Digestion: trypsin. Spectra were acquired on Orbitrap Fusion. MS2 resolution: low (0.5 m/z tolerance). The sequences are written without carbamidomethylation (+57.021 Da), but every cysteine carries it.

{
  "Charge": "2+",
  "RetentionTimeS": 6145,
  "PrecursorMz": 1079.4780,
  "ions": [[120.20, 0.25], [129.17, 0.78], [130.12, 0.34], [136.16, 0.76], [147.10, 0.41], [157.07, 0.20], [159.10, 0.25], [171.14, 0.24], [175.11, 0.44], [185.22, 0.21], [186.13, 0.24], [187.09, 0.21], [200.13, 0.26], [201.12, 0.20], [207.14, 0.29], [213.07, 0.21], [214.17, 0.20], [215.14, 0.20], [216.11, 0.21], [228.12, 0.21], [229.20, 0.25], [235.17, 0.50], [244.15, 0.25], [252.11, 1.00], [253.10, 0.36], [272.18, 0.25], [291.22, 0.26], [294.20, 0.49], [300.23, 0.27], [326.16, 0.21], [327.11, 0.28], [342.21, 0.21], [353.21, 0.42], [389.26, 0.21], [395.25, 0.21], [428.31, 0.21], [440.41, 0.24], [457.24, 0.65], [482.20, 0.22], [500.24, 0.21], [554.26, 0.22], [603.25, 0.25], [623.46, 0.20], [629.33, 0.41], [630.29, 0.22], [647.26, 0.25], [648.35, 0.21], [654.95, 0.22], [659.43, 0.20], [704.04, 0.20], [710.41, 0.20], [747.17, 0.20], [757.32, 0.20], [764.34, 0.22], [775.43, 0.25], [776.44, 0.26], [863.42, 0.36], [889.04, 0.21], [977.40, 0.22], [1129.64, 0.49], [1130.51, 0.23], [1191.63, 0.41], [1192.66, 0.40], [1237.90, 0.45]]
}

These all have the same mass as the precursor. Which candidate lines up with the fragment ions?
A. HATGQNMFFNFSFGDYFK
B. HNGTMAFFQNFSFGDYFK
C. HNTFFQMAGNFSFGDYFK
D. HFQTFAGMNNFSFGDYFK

C.

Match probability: 0.99
Peak identities: Imm-F = 120.20, y1-H2O = 129.17, Imm-Y = 136.16, y1 = 147.10, b2-NH3 = 235.17, b2 = 252.11, y2 = 294.20, b3 = 353.21, y3 = 457.24, b4-H2O = 482.20, b4 = 500.24, y4-H2O = 554.26, y5 = 629.33, b5 = 647.26, b6-H2O = 757.32, b6 = 775.43, y6 = 776.44, y7 = 863.42, b8 = 977.40